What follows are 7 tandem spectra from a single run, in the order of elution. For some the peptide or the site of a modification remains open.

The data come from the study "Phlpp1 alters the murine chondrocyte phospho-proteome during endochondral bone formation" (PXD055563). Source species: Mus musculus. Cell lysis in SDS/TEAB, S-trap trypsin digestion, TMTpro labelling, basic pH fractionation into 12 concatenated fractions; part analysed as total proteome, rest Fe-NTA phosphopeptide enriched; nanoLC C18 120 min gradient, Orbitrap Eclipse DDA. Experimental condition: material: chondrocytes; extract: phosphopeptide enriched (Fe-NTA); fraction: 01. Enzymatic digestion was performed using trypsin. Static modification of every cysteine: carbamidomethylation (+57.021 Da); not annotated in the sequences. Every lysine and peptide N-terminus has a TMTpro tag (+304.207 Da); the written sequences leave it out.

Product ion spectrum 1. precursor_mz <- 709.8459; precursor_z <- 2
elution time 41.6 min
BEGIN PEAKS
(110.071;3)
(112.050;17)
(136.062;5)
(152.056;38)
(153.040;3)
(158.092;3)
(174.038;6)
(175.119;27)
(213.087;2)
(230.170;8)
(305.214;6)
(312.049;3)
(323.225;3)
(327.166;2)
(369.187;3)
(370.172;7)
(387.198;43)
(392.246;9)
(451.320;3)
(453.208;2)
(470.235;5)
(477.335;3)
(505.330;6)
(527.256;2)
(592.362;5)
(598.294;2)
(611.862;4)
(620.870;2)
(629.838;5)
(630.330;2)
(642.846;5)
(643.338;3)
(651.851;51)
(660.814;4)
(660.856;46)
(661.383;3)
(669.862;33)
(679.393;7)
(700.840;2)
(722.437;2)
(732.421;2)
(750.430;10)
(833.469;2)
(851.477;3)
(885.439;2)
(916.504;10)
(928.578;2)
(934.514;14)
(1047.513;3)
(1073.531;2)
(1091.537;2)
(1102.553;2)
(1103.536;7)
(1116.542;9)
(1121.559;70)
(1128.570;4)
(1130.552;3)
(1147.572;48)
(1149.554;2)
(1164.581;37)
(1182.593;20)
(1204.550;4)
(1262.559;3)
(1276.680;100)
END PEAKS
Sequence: SISSATT(+79.97)PDR
Certainty: 99%
Annotation:
BEGIN PEAKS
(110.071;3) = unknown
(112.050;17) = unknown
(136.062;5) = unknown
(152.056;38) = unknown
(153.040;3) = unknown
(158.092;3) = y1-NH3
(174.038;6) = unknown
(175.119;27) = y1
(213.087;2) = unknown
(230.170;8) = unknown
(305.214;6) = intact tag
(312.049;3) = unknown
(323.225;3) = unknown
(327.166;2) = unknown
(369.187;3) = y3-H2O
(370.172;7) = y3-NH3
(387.198;43) = y3
(392.246;9) = b1
(451.320;3) = unknown
(453.208;2) = unknown
(470.235;5) = y4-H3PO4
(477.335;3) = a2
(505.330;6) = b2
(527.256;2) = unknown
(592.362;5) = b3
(598.294;2) = unknown
(611.862;4) = unknown
(620.870;2) = unknown
(629.838;5) = unknown
(630.330;2) = unknown
(642.846;5) = unknown
(643.338;3) = unknown
(651.851;51) = unknown
(660.814;4) = unknown
(660.856;46) = p-H3PO4(2+)
(661.383;3) = b4-H2O
(669.862;33) = unknown
(679.393;7) = b4
(700.840;2) = p-H2O(2+)
(722.437;2) = a5
(732.421;2) = b5-H2O
(750.430;10) = b5
(833.469;2) = b6-H2O
(851.477;3) = b6
(885.439;2) = unknown
(916.504;10) = unknown
(928.578;2) = unknown
(934.514;14) = b7-H3PO4
(1047.513;3) = unknown
(1073.531;2) = unknown
(1091.537;2) = unknown
(1102.553;2) = unknown
(1103.536;7) = unknown
(1116.542;9) = unknown
(1121.559;70) = unknown
(1128.570;4) = unknown
(1130.552;3) = unknown
(1147.572;48) = unknown
(1149.554;2) = unknown
(1164.581;37) = unknown
(1182.593;20) = unknown
(1204.550;4) = unknown
(1262.559;3) = unknown
(1276.680;100) = unknown
END PEAKS

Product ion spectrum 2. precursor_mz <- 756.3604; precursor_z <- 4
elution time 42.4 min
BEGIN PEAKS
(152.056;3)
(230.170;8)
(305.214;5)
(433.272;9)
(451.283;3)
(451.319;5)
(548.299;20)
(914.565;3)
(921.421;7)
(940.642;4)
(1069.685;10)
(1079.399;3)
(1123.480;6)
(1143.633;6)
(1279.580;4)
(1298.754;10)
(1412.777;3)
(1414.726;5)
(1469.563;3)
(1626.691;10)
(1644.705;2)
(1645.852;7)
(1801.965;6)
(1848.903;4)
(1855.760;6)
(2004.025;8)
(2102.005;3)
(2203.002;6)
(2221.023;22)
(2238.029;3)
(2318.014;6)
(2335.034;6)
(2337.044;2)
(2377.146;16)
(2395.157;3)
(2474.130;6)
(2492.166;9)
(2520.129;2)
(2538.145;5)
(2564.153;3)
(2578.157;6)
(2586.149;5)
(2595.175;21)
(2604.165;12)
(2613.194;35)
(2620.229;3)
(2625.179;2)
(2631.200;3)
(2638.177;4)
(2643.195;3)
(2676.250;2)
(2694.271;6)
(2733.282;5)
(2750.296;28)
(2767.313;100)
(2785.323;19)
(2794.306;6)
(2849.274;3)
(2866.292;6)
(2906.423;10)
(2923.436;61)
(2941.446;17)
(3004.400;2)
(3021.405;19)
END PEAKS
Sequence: QN(+0.98)GSNDS(+79.97)DRYSDNDEGKK
Certainty: 75%
Annotation:
BEGIN PEAKS
(152.056;3) = unknown
(230.170;8) = unknown
(305.214;5) = intact tag
(433.272;9) = b1
(451.283;3) = unknown
(451.319;5) = y1
(548.299;20) = b2
(914.565;3) = unknown
(921.421;7) = b6
(940.642;4) = y3
(1069.685;10) = y4
(1079.399;3) = unknown
(1123.480;6) = unknown
(1143.633;6) = unknown
(1279.580;4) = unknown
(1298.754;10) = y6
(1412.777;3) = unknown
(1414.726;5) = unknown
(1469.563;3) = unknown
(1626.691;10) = b12-H3PO4
(1644.705;2) = unknown
(1645.852;7) = y9-H2O
(1801.965;6) = y10-H2O
(1848.903;4) = unknown
(1855.760;6) = b14-H3PO4
(2004.025;8) = y12-H3PO4
(2102.005;3) = y12
(2203.002;6) = unknown
(2221.023;22) = unknown
(2238.029;3) = unknown
(2318.014;6) = unknown
(2335.034;6) = unknown
(2337.044;2) = unknown
(2377.146;16) = y16-H3PO4
(2395.157;3) = unknown
(2474.130;6) = b17-H3PO4
(2492.166;9) = y17-H3PO4
(2520.129;2) = unknown
(2538.145;5) = unknown
(2564.153;3) = unknown
(2578.157;6) = unknown
(2586.149;5) = unknown
(2595.175;21) = unknown
(2604.165;12) = unknown
(2613.194;35) = unknown
(2620.229;3) = unknown
(2625.179;2) = unknown
(2631.200;3) = unknown
(2638.177;4) = unknown
(2643.195;3) = unknown
(2676.250;2) = unknown
(2694.271;6) = unknown
(2733.282;5) = unknown
(2750.296;28) = unknown
(2767.313;100) = unknown
(2785.323;19) = unknown
(2794.306;6) = unknown
(2849.274;3) = unknown
(2866.292;6) = unknown
(2906.423;10) = unknown
(2923.436;61) = unknown
(2941.446;17) = unknown
(3004.400;2) = unknown
(3021.405;19) = unknown
END PEAKS

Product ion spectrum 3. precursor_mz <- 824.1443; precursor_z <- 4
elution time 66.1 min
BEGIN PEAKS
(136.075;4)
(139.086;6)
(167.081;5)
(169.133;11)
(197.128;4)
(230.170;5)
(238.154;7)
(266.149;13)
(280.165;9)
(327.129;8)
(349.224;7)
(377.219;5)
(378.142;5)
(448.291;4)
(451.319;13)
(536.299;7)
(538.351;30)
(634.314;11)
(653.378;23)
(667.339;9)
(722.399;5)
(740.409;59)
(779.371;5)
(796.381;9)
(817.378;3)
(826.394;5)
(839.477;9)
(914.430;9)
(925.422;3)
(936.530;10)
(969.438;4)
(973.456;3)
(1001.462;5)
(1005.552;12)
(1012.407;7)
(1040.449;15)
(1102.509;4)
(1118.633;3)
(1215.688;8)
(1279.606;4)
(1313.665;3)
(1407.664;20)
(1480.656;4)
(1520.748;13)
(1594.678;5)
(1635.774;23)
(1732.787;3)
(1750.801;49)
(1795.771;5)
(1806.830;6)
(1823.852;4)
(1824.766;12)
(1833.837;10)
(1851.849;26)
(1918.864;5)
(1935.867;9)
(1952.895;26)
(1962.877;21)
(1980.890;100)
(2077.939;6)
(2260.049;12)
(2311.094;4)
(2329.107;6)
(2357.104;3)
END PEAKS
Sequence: TEEDRENTQIDDTEPLSPVS(+79.97)N(+0.98)SK
Certainty: 90%
Annotation:
BEGIN PEAKS
(136.075;4) = unknown
(139.086;6) = unknown
(167.081;5) = unknown
(169.133;11) = internal PV-CO
(197.128;4) = internal PV
(230.170;5) = unknown
(238.154;7) = unknown
(266.149;13) = unknown
(280.165;9) = unknown
(327.129;8) = unknown
(349.224;7) = unknown
(377.219;5) = unknown
(378.142;5) = unknown
(448.291;4) = unknown
(451.319;13) = y1
(536.299;7) = unknown
(538.351;30) = y2
(634.314;11) = unknown
(653.378;23) = y3
(667.339;9) = unknown
(722.399;5) = y4-H3PO4
(740.409;59) = unknown
(779.371;5) = b4
(796.381;9) = unknown
(817.378;3) = unknown
(826.394;5) = unknown
(839.477;9) = unknown
(914.430;9) = unknown
(925.422;3) = unknown
(936.530;10) = unknown
(969.438;4) = unknown
(973.456;3) = unknown
(1001.462;5) = unknown
(1005.552;12) = y7-H3PO4
(1012.407;7) = unknown
(1040.449;15) = unknown
(1102.509;4) = unknown
(1118.633;3) = y8-H3PO4
(1215.688;8) = y9-H3PO4
(1279.606;4) = b8
(1313.665;3) = y9
(1407.664;20) = b9
(1480.656;4) = unknown
(1520.748;13) = b10
(1594.678;5) = unknown
(1635.774;23) = b11
(1732.787;3) = b12-H2O
(1750.801;49) = b12
(1795.771;5) = unknown
(1806.830;6) = unknown
(1823.852;4) = a13
(1824.766;12) = unknown
(1833.837;10) = b13-H2O
(1851.849;26) = b13
(1918.864;5) = unknown
(1935.867;9) = unknown
(1952.895;26) = a14
(1962.877;21) = b14-H2O
(1980.890;100) = b14
(2077.939;6) = b15
(2260.049;12) = b17-H2O
(2311.094;4) = unknown
(2329.107;6) = unknown
(2357.104;3) = b18-H2O
END PEAKS

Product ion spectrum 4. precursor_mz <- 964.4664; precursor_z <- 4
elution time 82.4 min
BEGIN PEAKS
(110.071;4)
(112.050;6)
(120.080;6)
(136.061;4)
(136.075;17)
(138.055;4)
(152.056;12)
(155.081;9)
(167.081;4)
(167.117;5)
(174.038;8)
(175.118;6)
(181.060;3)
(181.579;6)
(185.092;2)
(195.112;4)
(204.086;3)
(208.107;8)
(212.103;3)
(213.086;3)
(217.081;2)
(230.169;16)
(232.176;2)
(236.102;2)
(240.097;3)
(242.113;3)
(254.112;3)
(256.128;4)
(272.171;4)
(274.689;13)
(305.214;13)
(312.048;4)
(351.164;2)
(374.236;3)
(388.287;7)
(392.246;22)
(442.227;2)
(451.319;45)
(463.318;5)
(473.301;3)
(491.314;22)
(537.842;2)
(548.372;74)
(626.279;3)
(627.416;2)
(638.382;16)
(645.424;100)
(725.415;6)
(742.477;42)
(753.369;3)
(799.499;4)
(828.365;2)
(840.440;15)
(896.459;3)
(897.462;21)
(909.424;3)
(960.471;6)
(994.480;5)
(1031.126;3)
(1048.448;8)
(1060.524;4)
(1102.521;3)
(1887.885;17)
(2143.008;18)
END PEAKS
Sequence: SVFSN(+0.98)GY(+79.97)SSPGMRPDVSSPPSSSSTATGPPPK
Certainty: 90%
Annotation:
BEGIN PEAKS
(110.071;4) = unknown
(112.050;6) = unknown
(120.080;6) = F immonium
(136.061;4) = unknown
(136.075;17) = Y immonium
(138.055;4) = unknown
(152.056;12) = unknown
(155.081;9) = internal PG
(167.081;4) = internal SP-H2O
(167.117;5) = internal PP-CO
(174.038;8) = unknown
(175.118;6) = unknown
(181.060;3) = unknown
(181.579;6) = unknown
(185.092;2) = internal SP
(195.112;4) = internal PP
(204.086;3) = unknown
(208.107;8) = unknown
(212.103;3) = unknown
(213.086;3) = internal PD
(217.081;2) = unknown
(230.169;16) = unknown
(232.176;2) = unknown
(236.102;2) = unknown
(240.097;3) = unknown
(242.113;3) = internal SPG
(254.112;3) = unknown
(256.128;4) = internal TGP
(272.171;4) = unknown
(274.689;13) = y2(2+)
(305.214;13) = intact tag
(312.048;4) = unknown
(351.164;2) = unknown
(374.236;3) = unknown
(388.287;7) = unknown
(392.246;22) = b1
(442.227;2) = unknown
(451.319;45) = y1
(463.318;5) = a2
(473.301;3) = b2-H2O
(491.314;22) = b2
(537.842;2) = unknown
(548.372;74) = y2
(626.279;3) = unknown
(627.416;2) = y3-H2O
(638.382;16) = b3
(645.424;100) = y3
(725.415;6) = b4
(742.477;42) = y4
(753.369;3) = unknown
(799.499;4) = y5
(828.365;2) = unknown
(840.440;15) = b5
(896.459;3) = unknown
(897.462;21) = b6
(909.424;3) = unknown
(960.471;6) = unknown
(994.480;5) = unknown
(1031.126;3) = unknown
(1048.448;8) = unknown
(1060.524;4) = unknown
(1102.521;3) = unknown
(1887.885;17) = unknown
(2143.008;18) = unknown
END PEAKS

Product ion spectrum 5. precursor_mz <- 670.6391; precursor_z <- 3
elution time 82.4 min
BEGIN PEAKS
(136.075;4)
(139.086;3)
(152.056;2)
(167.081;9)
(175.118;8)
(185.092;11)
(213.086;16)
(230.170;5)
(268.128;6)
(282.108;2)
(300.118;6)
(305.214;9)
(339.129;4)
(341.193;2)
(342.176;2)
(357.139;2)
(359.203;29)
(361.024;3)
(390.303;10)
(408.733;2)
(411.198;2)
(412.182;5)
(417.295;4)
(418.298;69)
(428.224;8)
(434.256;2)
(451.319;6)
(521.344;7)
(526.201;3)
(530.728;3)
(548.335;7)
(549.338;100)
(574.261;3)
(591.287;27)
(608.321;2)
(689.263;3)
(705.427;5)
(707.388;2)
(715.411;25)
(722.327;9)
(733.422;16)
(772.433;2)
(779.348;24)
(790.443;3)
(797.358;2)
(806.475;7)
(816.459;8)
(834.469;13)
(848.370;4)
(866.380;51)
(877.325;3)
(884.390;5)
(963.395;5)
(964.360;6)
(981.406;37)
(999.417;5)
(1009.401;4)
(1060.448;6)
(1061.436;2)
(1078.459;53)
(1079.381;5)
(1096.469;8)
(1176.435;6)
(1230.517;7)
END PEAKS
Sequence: LMPSTPDSGMYS(+79.97)PSR
Certainty: 99%
Annotation:
BEGIN PEAKS
(136.075;4) = Y immonium
(139.086;3) = unknown
(152.056;2) = unknown
(167.081;9) = internal PS-H2O
(175.118;8) = y1
(185.092;11) = internal PS
(213.086;16) = internal PD
(230.170;5) = unknown
(268.128;6) = unknown
(282.108;2) = internal PDS-H2O
(300.118;6) = internal PDS
(305.214;9) = intact tag
(339.129;4) = unknown
(341.193;2) = y3-H2O
(342.176;2) = y3-NH3
(357.139;2) = internal PDSG
(359.203;29) = y3
(361.024;3) = unknown
(390.303;10) = a1
(408.733;2) = unknown
(411.198;2) = unknown
(412.182;5) = unknown
(417.295;4) = unknown
(418.298;69) = b1
(428.224;8) = y4-H3PO4
(434.256;2) = unknown
(451.319;6) = unknown
(521.344;7) = a2
(526.201;3) = y4
(530.728;3) = unknown
(548.335;7) = unknown
(549.338;100) = b2
(574.261;3) = unknown
(591.287;27) = y5-H3PO4
(608.321;2) = unknown
(689.263;3) = y5
(705.427;5) = a4
(707.388;2) = unknown
(715.411;25) = b4-H2O
(722.327;9) = y6-H3PO4
(733.422;16) = b4
(772.433;2) = unknown
(779.348;24) = y7-H3PO4
(790.443;3) = unknown
(797.358;2) = unknown
(806.475;7) = a5
(816.459;8) = b5-H2O
(834.469;13) = b5
(848.370;4) = unknown
(866.380;51) = y8-H3PO4
(877.325;3) = y7
(884.390;5) = unknown
(963.395;5) = unknown
(964.360;6) = y8
(981.406;37) = y9-H3PO4
(999.417;5) = unknown
(1009.401;4) = unknown
(1060.448;6) = unknown
(1061.436;2) = unknown
(1078.459;53) = y10-H3PO4
(1079.381;5) = y9
(1096.469;8) = unknown
(1176.435;6) = y10
(1230.517;7) = unknown
END PEAKS

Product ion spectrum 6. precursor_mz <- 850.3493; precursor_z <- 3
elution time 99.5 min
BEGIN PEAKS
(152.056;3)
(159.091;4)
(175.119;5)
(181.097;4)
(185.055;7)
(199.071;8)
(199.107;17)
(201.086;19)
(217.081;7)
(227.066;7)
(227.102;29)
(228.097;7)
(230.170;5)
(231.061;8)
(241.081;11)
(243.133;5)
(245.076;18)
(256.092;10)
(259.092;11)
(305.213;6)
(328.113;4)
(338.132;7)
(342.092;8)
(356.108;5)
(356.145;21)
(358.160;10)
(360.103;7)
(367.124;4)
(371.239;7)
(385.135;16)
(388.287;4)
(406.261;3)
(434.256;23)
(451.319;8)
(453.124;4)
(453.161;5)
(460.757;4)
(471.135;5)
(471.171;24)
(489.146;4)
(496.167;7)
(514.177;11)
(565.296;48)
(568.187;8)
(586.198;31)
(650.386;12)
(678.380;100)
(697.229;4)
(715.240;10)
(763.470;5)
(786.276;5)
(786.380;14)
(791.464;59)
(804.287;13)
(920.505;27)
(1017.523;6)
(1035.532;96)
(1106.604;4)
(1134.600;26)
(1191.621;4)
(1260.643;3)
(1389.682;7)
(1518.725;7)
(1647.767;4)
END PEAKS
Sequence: EMLLEDVGS(+79.97)EEEPEEDDEA
Certainty: 99%
Annotation:
BEGIN PEAKS
(152.056;3) = unknown
(159.091;4) = unknown
(175.119;5) = unknown
(181.097;4) = unknown
(185.055;7) = unknown
(199.071;8) = unknown
(199.107;17) = internal EP-CO
(201.086;19) = y2-H2O
(217.081;7) = internal ED-CO
(227.066;7) = internal ED-H2O
(227.102;29) = internal EP
(228.097;7) = unknown
(230.170;5) = unknown
(231.061;8) = internal DD
(241.081;11) = internal EE-H2O
(243.133;5) = internal LE
(245.076;18) = internal ED
(256.092;10) = unknown
(259.092;11) = internal EE
(305.213;6) = intact tag
(328.113;4) = unknown
(338.132;7) = internal EEP-H2O
(342.092;8) = internal EDD-H2O
(356.108;5) = unknown
(356.145;21) = internal EEP
(358.160;10) = internal LED
(360.103;7) = internal EDD
(367.124;4) = unknown
(371.239;7) = unknown
(385.135;16) = unknown
(388.287;4) = unknown
(406.261;3) = a1
(434.256;23) = b1
(451.319;8) = unknown
(453.124;4) = unknown
(453.161;5) = unknown
(460.757;4) = unknown
(471.135;5) = unknown
(471.171;24) = internal PEED
(489.146;4) = internal EEDD
(496.167;7) = unknown
(514.177;11) = unknown
(565.296;48) = b2
(568.187;8) = unknown
(586.198;31) = internal PEEDD
(650.386;12) = a3
(678.380;100) = b3
(697.229;4) = unknown
(715.240;10) = internal PEEDDE
(763.470;5) = a4
(786.276;5) = y7-H2O
(786.380;14) = unknown
(791.464;59) = b4
(804.287;13) = y7
(920.505;27) = b5
(1017.523;6) = b6-H2O
(1035.532;96) = b6
(1106.604;4) = a7
(1134.600;26) = b7
(1191.621;4) = b8
(1260.643;3) = b9-H3PO4
(1389.682;7) = b10-H3PO4
(1518.725;7) = b11-H3PO4
(1647.767;4) = b12-H3PO4
END PEAKS

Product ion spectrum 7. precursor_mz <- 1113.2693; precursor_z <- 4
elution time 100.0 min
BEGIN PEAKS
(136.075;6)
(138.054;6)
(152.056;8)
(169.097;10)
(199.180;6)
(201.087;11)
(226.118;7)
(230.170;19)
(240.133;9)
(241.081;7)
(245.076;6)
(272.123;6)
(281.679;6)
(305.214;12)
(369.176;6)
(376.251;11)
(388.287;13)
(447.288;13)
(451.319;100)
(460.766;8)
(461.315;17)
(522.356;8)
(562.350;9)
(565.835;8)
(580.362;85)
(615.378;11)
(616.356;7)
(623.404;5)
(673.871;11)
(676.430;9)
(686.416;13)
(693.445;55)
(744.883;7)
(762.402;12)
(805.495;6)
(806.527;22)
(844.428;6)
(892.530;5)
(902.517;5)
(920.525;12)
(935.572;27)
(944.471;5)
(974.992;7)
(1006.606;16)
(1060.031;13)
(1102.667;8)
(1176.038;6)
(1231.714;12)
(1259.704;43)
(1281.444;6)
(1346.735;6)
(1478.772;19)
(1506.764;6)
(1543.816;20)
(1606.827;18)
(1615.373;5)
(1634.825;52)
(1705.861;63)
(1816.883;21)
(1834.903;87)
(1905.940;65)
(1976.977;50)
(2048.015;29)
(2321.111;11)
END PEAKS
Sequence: RPQFSPIESCQAEAAAAS(+79.97)N(+0.98)GTGDEEDDGPAAELLEK
Certainty: 85%
Annotation:
BEGIN PEAKS
(136.075;6) = unknown
(138.054;6) = unknown
(152.056;8) = unknown
(169.097;10) = internal PA
(199.180;6) = unknown
(201.087;11) = internal AE
(226.118;7) = internal PQ
(230.170;19) = unknown
(240.133;9) = internal PAA
(241.081;7) = unknown
(245.076;6) = internal DE
(272.123;6) = internal AEA
(281.679;6) = y2-H2O(2+)
(305.214;12) = intact tag
(369.176;6) = internal PAAE
(376.251;11) = unknown
(388.287;13) = unknown
(447.288;13) = unknown
(451.319;100) = y1
(460.766;8) = b5(2+)
(461.315;17) = b1
(522.356;8) = unknown
(562.350;9) = y2-H2O
(565.835;8) = b7(2+)
(580.362;85) = y2
(615.378;11) = unknown
(616.356;7) = unknown
(623.404;5) = unknown
(673.871;11) = b9(2+)
(676.430;9) = unknown
(686.416;13) = unknown
(693.445;55) = y3
(744.883;7) = b10-H2O(2+)
(762.402;12) = unknown
(805.495;6) = unknown
(806.527;22) = y4
(844.428;6) = b12-H2O(2+)
(892.530;5) = a5
(902.517;5) = b5-H2O
(920.525;12) = b5
(935.572;27) = y5
(944.471;5) = b14-H2O(2+)
(974.992;7) = unknown
(1006.606;16) = y6
(1060.031;13) = b17(2+)
(1102.667;8) = unknown
(1176.038;6) = unknown
(1231.714;12) = y9
(1259.704;43) = b8
(1281.444;6) = unknown
(1346.735;6) = b9
(1478.772;19) = a10
(1506.764;6) = b10
(1543.816;20) = unknown
(1606.827;18) = a11
(1615.373;5) = unknown
(1634.825;52) = b11
(1705.861;63) = b12
(1816.883;21) = b13-H2O
(1834.903;87) = b13
(1905.940;65) = b14
(1976.977;50) = b15
(2048.015;29) = b16
(2321.111;11) = unknown
END PEAKS